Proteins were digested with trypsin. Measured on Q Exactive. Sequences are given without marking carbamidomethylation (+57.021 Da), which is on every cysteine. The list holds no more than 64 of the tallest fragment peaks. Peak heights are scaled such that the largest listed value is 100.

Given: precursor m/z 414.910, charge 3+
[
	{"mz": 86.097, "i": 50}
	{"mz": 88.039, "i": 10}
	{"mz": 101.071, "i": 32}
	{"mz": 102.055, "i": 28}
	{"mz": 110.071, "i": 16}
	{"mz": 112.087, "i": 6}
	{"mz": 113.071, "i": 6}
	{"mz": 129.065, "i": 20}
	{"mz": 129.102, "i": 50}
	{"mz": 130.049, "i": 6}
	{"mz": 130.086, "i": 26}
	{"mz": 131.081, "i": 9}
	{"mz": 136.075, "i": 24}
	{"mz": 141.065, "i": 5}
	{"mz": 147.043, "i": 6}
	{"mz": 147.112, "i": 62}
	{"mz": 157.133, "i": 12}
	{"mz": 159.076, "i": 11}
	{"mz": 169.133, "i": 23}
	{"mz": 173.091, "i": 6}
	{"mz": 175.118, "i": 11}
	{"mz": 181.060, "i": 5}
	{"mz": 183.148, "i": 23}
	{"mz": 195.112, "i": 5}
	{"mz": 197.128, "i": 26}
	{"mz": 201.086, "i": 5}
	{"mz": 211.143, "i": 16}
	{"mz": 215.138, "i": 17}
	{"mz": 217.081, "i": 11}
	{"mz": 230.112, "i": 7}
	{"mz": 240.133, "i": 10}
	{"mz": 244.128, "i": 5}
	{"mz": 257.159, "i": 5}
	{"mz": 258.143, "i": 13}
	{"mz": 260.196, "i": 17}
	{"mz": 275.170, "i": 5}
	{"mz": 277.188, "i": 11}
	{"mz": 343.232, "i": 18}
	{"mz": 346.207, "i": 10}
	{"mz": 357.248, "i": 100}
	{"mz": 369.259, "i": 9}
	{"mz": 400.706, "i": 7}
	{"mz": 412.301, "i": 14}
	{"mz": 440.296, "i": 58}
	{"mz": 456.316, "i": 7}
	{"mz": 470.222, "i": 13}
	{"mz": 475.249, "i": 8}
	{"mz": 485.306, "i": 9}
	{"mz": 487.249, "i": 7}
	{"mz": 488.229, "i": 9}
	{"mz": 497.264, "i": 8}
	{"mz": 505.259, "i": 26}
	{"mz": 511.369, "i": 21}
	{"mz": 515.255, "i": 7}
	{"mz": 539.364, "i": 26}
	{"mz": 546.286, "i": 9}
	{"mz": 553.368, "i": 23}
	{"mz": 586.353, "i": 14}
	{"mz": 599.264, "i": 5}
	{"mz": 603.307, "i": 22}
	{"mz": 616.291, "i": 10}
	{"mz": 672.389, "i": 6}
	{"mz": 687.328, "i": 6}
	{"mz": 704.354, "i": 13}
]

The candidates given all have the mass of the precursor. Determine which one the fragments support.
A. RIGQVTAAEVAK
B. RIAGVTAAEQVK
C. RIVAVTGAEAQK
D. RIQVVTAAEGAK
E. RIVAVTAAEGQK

Option: C; peptide: RIVAVTGAEAQK.

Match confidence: 99%
Marked peaks: [(147.11, "y(1)"), (275.17, "y(2)"), (346.21, "y(3)"), (475.25, "y(4)"), (546.29, "y(5)"), (603.31, "y(6)"), (704.35, "y(7)"), (369.26, "b(3)"), (440.30, "b(4)"), (539.36, "b(5)"), (129.10, "y(1)-H2O"), (130.09, "y(1)-NH3"), (257.16, "y(2)-H2O"), (258.14, "y(2)-NH3"), (687.33, "y(7)-NH3"), (412.30, "a(4)"), (511.37, "a(5)"), (230.11, "internal TGA"), (86.10, "immonium L/I"), (101.07, "immonium Q"), (102.06, "immonium E"), (112.09, "immonium R-NH3")]
Another precursor seems to contribute: KEETQAPVPLK, charge 3, m/z 413.90; its peaks: y(2) 260.20, y(3) 357.25, y(4) 456.32, b(4) 488.23, y(5) 553.37, b(5) 616.29